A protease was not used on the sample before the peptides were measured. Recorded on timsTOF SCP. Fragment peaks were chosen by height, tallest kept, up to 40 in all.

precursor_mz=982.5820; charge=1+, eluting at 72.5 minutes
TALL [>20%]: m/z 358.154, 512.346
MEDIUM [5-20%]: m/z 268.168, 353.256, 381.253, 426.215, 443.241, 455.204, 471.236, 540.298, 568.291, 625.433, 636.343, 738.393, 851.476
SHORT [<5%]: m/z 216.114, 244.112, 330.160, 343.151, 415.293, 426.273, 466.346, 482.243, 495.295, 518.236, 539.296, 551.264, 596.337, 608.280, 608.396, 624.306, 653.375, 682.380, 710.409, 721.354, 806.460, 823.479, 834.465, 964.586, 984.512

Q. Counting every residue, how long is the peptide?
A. Its length is 9 residues.

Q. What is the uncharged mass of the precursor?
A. (m/z − 1.00728) × 1 = 981.575 Da.

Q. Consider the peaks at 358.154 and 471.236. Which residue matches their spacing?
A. The gap is 113.082, which matches leucine or isoleucine (L/I), residue mass 113.084.

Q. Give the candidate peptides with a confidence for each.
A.
#1 GWNIPIGLL - 99%

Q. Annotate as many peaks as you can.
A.
  216.11 a2
  244.11 b2
  268.17 int. PIG
  330.16 a3
  358.15 b3
  381.25 int. IPIG
  415.29 y4
  443.24 a4
  471.24 b4
  512.35 y5
  540.30 a5
  551.26 b5-NH3
  568.29 b5
  625.43 y6
  710.41 a7
  721.35 b7-NH3
  738.39 b7
  823.48 a8
  834.47 b8-NH3
  851.48 b8
  964.59 prec-H2O

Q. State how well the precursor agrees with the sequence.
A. The deviation from the calculated m/z of 982.5720 is +10.1 ppm.

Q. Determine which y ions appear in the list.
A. y4, y5 and y6.